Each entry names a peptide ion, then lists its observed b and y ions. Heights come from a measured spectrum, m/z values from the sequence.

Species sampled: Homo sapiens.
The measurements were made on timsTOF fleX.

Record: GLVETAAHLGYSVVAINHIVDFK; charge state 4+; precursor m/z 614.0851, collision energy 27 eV
475.259 Th, 43 [b10(2+)]
493.277 Th, 84 [y8(2+)]
508.277 Th, 85 [y4]
578.330 Th, 100 [y10(2+)]
752.912 Th, 74 [y13(2+)]
758.420 Th, 78 [y6]
779.405 Th, 31 [b8]
781.422 Th, 82 [y14(2+)]
837.964 Th, 70 [y15(2+)]
872.462 Th, 41 [y7]
906.494 Th, 42 [y16(2+)]
985.547 Th, 27 [y8]
1056.584 Th, 55 [y9]
1155.652 Th, 38 [y10]

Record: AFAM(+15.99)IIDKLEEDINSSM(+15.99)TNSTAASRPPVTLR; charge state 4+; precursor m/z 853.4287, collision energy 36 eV
290.150 Th, 43 [b3]
437.185 Th, 41 [b4]
498.801 Th, 67 [y9(2+)]
510.283 Th, 19 [b9(2+)]
550.269 Th, 42 [b5]
574.805 Th, 44 [b10(2+)]
584.844 Th, 33 [y11(2+)]
639.326 Th, 62 [b11(2+)]
663.353 Th, 32 [b6]
682.425 Th, 18 [y6]
685.381 Th, 46 [y13(2+)]
696.839 Th, 58 [b12(2+)]
735.905 Th, 71 [y14(2+)]
753.381 Th, 45 [b13(2+)]
778.380 Th, 32 [b7]
809.422 Th, 44 [y15(2+)]
810.403 Th, 59 [b14(2+)]
852.939 Th, 68 [y16(2+)]
853.919 Th, 75 [b15(2+)]
896.455 Th, 57 [y17(2+)]
897.435 Th, 9 [b16(2+)]
906.475 Th, 59 [b8]
953.476 Th, 100 [y18(2+)]
1010.018 Th, 37 [y19(2+)]
1019.559 Th, 36 [b9]
1067.531 Th, 49 [y20(2+)]
1132.053 Th, 55 [y21(2+)]
1148.602 Th, 6 [b10]
1196.574 Th, 47 [y22(2+)]
1277.645 Th, 19 [b11]
1392.672 Th, 23 [b12]

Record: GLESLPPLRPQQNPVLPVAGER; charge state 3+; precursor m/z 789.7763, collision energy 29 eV
482.285 Th, 26 [b9(2+)]
500.271 Th, 42 [b5]
628.341 Th, 29 [y6]
694.377 Th, 23 [b7]
741.425 Th, 12 [y7]
780.934 Th, 26 [y14(2+)]
807.461 Th, 26 [b8]
934.529 Th, 100 [y17(2+)]
937.547 Th, 26 [y9]
963.562 Th, 5 [b9]
991.071 Th, 25 [y18(2+)]
1034.587 Th, 29 [y19(2+)]
1430.775 Th, 21 [b13]

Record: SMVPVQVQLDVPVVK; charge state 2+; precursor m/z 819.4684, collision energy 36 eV
318.148 Th, 63 [b3]
442.302 Th, 78 [y4]
514.269 Th, 65 [b5]
541.371 Th, 29 [y5]
642.328 Th, 68 [b6]
656.398 Th, 100 [y6]
741.396 Th, 27 [b7]
769.482 Th, 37 [y7]
869.455 Th, 39 [b8]
897.540 Th, 77 [y8]
982.539 Th, 57 [b9]
996.609 Th, 47 [y9]
1097.566 Th, 58 [b10]
1124.667 Th, 42 [y10]
1196.634 Th, 27 [b11]
1223.736 Th, 25 [y11]
1320.789 Th, 47 [y12]
1419.857 Th, 52 [y13]

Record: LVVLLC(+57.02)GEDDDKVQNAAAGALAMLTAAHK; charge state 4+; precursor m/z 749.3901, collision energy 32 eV
213.160 Th, 100 [b2]
312.228 Th, 82 [b3]
421.731 Th, 64 [y8(2+)]
425.312 Th, 89 [b4]
426.246 Th, 80 [y4]
478.273 Th, 98 [y9(2+)]
527.294 Th, 10 [y5]
538.396 Th, 54 [b5]
542.303 Th, 87 [y11(2+)]
640.378 Th, 78 [y6]
698.427 Th, 57 [b6]
705.880 Th, 76 [y15(2+)]
755.448 Th, 44 [b7]
771.418 Th, 54 [y7]
842.455 Th, 59 [y8]
849.922 Th, 52 [b15(2+)]
885.441 Th, 74 [b16(2+)]
920.959 Th, 47 [b17(2+)]
955.539 Th, 82 [y9]
998.518 Th, 10 [y20(2+)]
999.518 Th, 54 [b9]
1026.576 Th, 53 [y10]
1056.031 Th, 74 [y21(2+)]
1077.049 Th, 91 [b21(2+)]
1083.598 Th, 83 [y11]
1149.063 Th, 72 [y23(2+)]
1154.635 Th, 24 [y12]
1225.672 Th, 59 [y13]
1229.078 Th, 40 [y24(2+)]

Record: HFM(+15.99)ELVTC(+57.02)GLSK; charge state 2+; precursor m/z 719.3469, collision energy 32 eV
404.250 Th, 100 [y4]
773.365 Th, 71 [b6]
1006.524 Th, 15 [y9]
1091.465 Th, 15 [b9]
1153.559 Th, 68 [y10]

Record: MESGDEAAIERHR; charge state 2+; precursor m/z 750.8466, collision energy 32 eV
312.178 Th, 48 [y2]
348.122 Th, 60 [b3]
405.144 Th, 39 [b4]
520.171 Th, 54 [b5]
649.213 Th, 50 [b6]
710.406 Th, 10 [y5]
720.250 Th, 54 [b7]
852.480 Th, 87 [y7]
981.522 Th, 100 [y8]
1096.549 Th, 44 [y9]
1189.515 Th, 35 [b11]
1326.574 Th, 34 [b12]

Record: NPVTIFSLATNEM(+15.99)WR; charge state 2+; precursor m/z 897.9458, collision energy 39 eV
311.171 Th, 73 [b3]
412.219 Th, 60 [b4]
508.234 Th, 41 [y3]
525.303 Th, 27 [b5]
672.372 Th, 59 [b6]
751.319 Th, 57 [y5]
759.404 Th, 72 [b7]
852.367 Th, 100 [y6]
872.488 Th, 15 [b8]
923.404 Th, 71 [y7]
943.525 Th, 55 [b9]
1036.488 Th, 38 [y8]
1123.520 Th, 43 [y9]
1158.615 Th, 34 [b11]
1270.589 Th, 57 [y10]
1287.658 Th, 26 [b12]
1383.673 Th, 30 [y11]

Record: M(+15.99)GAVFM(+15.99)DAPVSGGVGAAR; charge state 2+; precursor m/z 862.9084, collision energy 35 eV
276.101 Th, 38 [b3]
374.215 Th, 46 [y4]
375.170 Th, 9 [b4]
522.238 Th, 54 [b5]
587.326 Th, 42 [y7]
669.273 Th, 57 [b6]
674.358 Th, 100 [y8]
773.426 Th, 60 [y9]
784.300 Th, 27 [b7]
855.338 Th, 87 [b8]
870.479 Th, 53 [y10]
941.516 Th, 17 [y11]
1051.459 Th, 41 [b10]
1056.543 Th, 52 [y12]
1203.579 Th, 45 [y13]
1252.534 Th, 38 [b13]
1350.647 Th, 45 [y14]
1351.602 Th, 33 [b14]
1449.715 Th, 12 [y15]

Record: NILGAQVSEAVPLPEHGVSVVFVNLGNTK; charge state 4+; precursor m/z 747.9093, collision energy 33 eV
228.134 Th, 13 [b2]
419.225 Th, 14 [y4]
469.277 Th, 71 [b5]
532.309 Th, 27 [y5]
597.336 Th, 31 [b6]
646.352 Th, 54 [y6]
696.404 Th, 86 [b7]
745.420 Th, 93 [y7]
848.954 Th, 93 [y16(2+)]
892.489 Th, 61 [y8]
912.479 Th, 31 [b9]
954.023 Th, 100 [y18(2+)]
983.516 Th, 64 [b10]
991.557 Th, 30 [y9]
1003.557 Th, 70 [y19(2+)]
1039.076 Th, 76 [y20(2+)]
1147.113 Th, 89 [y22(2+)]
1177.658 Th, 74 [y11]
1276.726 Th, 47 [y12]

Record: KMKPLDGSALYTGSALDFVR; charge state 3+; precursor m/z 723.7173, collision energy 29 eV
421.256 Th, 30 [y3]
464.750 Th, 67 [b9(2+)]
483.256 Th, 73 [y9(2+)]
521.292 Th, 24 [b10(2+)]
536.283 Th, 100 [y4]
564.788 Th, 54 [y10(2+)]
598.375 Th, 51 [b5]
602.823 Th, 37 [b11(2+)]
621.330 Th, 80 [y11(2+)]
649.367 Th, 40 [y5]
653.347 Th, 52 [b12(2+)]
656.848 Th, 25 [y12(2+)]
681.858 Th, 93 [b13(2+)]
713.401 Th, 37 [b6]
720.404 Th, 31 [y6]
725.374 Th, 64 [b14(2+)]
728.875 Th, 52 [y14(2+)]
760.893 Th, 91 [b15(2+)]
770.423 Th, 46 [b7]
807.436 Th, 70 [y7]
817.435 Th, 30 [b16(2+)]
864.457 Th, 22 [y8]
874.948 Th, 76 [b17(2+)]
891.457 Th, 44 [y17(2+)]
928.492 Th, 20 [b9]
948.482 Th, 23 [b18(2+)]
965.505 Th, 60 [y9]
1021.025 Th, 44 [y19(2+)]
1041.576 Th, 71 [b10]
1128.568 Th, 8 [y10]
1204.639 Th, 7 [b11]
1241.652 Th, 9 [y11]